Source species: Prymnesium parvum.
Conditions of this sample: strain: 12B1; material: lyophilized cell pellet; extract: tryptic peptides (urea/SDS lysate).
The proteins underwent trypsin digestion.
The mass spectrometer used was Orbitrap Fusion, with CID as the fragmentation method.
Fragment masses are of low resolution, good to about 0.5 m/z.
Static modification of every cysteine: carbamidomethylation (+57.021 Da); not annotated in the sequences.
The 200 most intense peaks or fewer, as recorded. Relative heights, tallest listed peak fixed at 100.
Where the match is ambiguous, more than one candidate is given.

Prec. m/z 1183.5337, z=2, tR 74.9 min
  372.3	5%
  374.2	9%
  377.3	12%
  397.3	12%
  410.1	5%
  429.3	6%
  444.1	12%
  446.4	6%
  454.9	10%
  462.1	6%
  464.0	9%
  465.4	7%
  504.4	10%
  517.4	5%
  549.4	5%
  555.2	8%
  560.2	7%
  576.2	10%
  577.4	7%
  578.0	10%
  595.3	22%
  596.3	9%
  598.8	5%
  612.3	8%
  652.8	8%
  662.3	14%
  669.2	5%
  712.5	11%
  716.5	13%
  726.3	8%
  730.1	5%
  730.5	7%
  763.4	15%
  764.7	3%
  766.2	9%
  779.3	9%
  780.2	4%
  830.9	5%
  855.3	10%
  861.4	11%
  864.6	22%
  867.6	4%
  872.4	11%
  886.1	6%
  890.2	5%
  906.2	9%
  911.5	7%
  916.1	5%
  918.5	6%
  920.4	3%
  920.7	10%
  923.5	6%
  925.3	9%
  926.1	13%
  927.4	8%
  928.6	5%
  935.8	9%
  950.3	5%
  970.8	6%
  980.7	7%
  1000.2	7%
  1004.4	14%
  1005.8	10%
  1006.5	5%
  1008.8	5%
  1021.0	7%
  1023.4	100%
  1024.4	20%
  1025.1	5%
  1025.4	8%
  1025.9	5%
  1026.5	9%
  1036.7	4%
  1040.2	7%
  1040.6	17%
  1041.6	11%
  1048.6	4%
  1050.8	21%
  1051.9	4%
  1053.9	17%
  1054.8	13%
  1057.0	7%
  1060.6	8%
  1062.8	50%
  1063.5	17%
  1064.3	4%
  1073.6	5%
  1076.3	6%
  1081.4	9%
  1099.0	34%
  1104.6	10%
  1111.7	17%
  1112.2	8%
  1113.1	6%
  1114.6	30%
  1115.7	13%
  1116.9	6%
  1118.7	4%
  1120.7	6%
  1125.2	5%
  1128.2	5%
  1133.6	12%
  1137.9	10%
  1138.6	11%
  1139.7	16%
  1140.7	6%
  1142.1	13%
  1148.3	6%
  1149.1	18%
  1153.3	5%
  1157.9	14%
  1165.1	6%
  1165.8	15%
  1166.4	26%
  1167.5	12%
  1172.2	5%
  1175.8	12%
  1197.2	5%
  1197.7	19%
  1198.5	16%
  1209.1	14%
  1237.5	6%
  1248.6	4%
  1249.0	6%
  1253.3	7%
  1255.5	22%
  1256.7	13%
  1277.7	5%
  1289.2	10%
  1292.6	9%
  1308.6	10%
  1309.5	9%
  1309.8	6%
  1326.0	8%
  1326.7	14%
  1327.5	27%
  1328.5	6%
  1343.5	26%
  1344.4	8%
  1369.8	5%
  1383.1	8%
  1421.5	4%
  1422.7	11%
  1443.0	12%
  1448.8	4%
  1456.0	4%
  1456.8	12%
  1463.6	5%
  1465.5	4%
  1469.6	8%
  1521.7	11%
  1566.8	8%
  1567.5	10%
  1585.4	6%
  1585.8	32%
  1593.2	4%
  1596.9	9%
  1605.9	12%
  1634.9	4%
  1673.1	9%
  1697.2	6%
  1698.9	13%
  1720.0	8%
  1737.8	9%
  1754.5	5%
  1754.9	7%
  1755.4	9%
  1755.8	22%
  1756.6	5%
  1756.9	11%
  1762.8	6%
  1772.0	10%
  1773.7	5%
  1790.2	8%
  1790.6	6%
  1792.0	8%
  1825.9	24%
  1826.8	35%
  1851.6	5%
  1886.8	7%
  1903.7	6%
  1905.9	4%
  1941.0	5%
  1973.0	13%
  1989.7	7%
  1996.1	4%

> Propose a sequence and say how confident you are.
#1 GNAPSNAGLEEESSPYGELSTTR [99%]

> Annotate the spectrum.
377.3 = y3, 577.4 = y5, 763.4 = y7, 1197.7 = y11, 1326.7 = y12, 1754.9 = y16, 1825.9 = y17, 1062.8 = y20²⁺, 612.3 = b7, 911.5 = b10, 1040.6 = b11, 1343.5 = b14, 1006.5 = y9-NH3, 1566.8 = y14-H2O, 1737.8 = y16-NH3, 410.1 = b5-NH3, 595.3 = b7-NH3, 1422.7 = b15-H2O, 1585.8 = b16-H2O, 1023.4 = y9 or b11-NH3, 596.3 = b7-NH3 M+1, 1041.6 = b11 M+1, 1198.5 = y11 M+1, 1344.4 = b14 M+1

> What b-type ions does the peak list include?
b7, b10, b11 and b14.

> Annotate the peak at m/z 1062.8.
The annotation at m/z 1062.8 is y20²⁺, which stands for the last 20 residues (PSNAGLEEESSPYGELSTTR), charge 2+.

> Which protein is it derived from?
non-specific serine/threonine protein kinase (AB1Y20_015819, A0AB34K1A5), residues 410 to 432.